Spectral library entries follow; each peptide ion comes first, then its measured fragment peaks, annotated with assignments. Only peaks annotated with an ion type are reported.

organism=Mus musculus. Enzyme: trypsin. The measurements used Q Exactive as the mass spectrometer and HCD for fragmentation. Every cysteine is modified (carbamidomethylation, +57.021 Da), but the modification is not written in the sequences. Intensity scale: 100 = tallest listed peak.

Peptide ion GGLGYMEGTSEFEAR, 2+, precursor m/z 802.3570
896.410	100 = y8+
1025.455	86 = y9+
1156.495	76 = y10+
420.226	26 = a5+
738.342	22 = y6+
1376.587	18 = y12+
285.156	17 = b4+
839.385	16 = y7+
1319.561	15 = y11+
246.157	15 = y2+
1007.446	14 = y9-H2O+
136.076	13 = immonium Y
448.219	13 = b5+
522.272	11 = y4+
175.119	9 = y1+
551.262	8 = a6+
221.092	8 = internal GY
1138.492	7 = y10-H2O+
651.307	7 = y5+
267.115	7 = internal YM-CO
261.091	7 = internal ME
878.406	7 = y8-H2O+
375.201	6 = y3+
257.160	6 = a4+
561.256	6 = b6-H2O+
193.097	6 = internal GY-CO
793.346	3 = p-H2O++
334.177	3 = internal LGY
228.134	3 = b3+
430.209	3 = b5-H2O+
570.241	2 = y10-NH3++
579.259	2 = b6+
505.244	2 = y4-NH3+
295.111	2 = internal YM
171.113	2 = internal GL
200.140	2 = a3+
120.081	1 = immonium F
Reliability: 99%

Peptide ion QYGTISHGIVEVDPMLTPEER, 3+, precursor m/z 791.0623
972.481	100 = y8+
744.387	40 = y6+
631.306	39 = y5+
530.258	29 = y4+
940.449	24 = b9-NH3+
486.744	21 = y8++
1382.667	21 = b13-NH3+
691.343	19 = b13-H2O++
1039.526	19 = b10-NH3+
1087.494	18 = y9+
413.694	17 = b8-H2O++
584.291	17 = b11-H2O++
875.433	15 = y7+
470.236	14 = b9-H2O++
304.161	14 = y2+
1168.567	13 = b11-NH3+
519.773	10 = b10-H2O++
264.134	9 = a2+
229.101	9 = internal PM
201.106	9 = internal PM-CO
1186.580	8 = y10+
1185.594	5 = b11+
1381.690	5 = b13-H2O+
1315.620	5 = y11+
957.470	4 = b9+
229.120	4 = internal VE
201.124	4 = internal IS
342.185	4 = internal PML
912.454	4 = b17-H2O++
1284.653	3 = b12+
183.113	3 = internal IS-H2O
827.373	3 = b8-NH3+
175.119	3 = y1+
385.185	3 = b7-H2O++
477.742	3 = y8-H2O++
338.182	3 = internal ISH
211.109	2 = internal VE-H2O
433.177	2 = b4-NH3+
171.112	2 = internal GI
Reliability: 99%

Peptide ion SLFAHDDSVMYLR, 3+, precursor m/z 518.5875
173.129	100 = a2+
120.081	81 = immonium F
582.308	59 = y4+
568.262	56 = y9++
110.072	51 = immonium H
998.458	45 = y8+
451.266	39 = y3+
175.119	38 = y1+
136.076	33 = immonium Y
201.123	26 = b2+
677.314	22 = y11++
288.203	19 = y2+
883.437	17 = y7+
768.405	16 = y6+
324.130	10 = internal AHD
873.374	8 = b8+
356.172	8 = internal FAH
750.404	7 = y6-H2O+
855.356	7 = b8-H2O+
158.092	6 = y1-NH3+
271.177	6 = y2-NH3+
434.243	6 = y3-NH3+
Reliability: 99%